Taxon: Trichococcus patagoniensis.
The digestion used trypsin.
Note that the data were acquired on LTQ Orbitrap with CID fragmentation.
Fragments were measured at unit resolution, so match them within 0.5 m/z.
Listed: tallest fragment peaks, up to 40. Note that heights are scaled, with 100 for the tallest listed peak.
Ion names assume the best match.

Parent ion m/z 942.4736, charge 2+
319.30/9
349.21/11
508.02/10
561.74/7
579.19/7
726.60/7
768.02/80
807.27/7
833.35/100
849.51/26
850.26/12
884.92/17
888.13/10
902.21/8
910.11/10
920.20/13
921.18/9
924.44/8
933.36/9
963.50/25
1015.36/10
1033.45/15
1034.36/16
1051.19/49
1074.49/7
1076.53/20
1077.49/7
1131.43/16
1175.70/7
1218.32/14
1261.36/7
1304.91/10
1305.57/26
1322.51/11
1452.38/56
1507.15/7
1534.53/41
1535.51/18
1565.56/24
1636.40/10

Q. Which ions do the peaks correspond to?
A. 508.02 (y4); 833.35 (y7); 1074.49 (y9); 1131.43 (y10); 1218.32 (y11); 1305.57 (y12); 1452.38 (y13); 726.60 (y13++); 1565.56 (y14); 579.19 (b5); 1051.19 (b10); 1261.36 (b12); 1636.40 (b15); 920.20 (b9-H2O); 1033.45 (b10-H2O); 1034.36 (b10-NH3); 933.36 (prec-H2O++)

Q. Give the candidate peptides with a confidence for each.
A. NGFIFSSGQLPIDMETK
Estimated confidence: 99%
Alternative assignments: none close

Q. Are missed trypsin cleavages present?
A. No.

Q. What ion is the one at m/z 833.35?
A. You are looking at y7 at m/z 833.35, which corresponds to the last 7 residues (PIDMETK), charge 1+.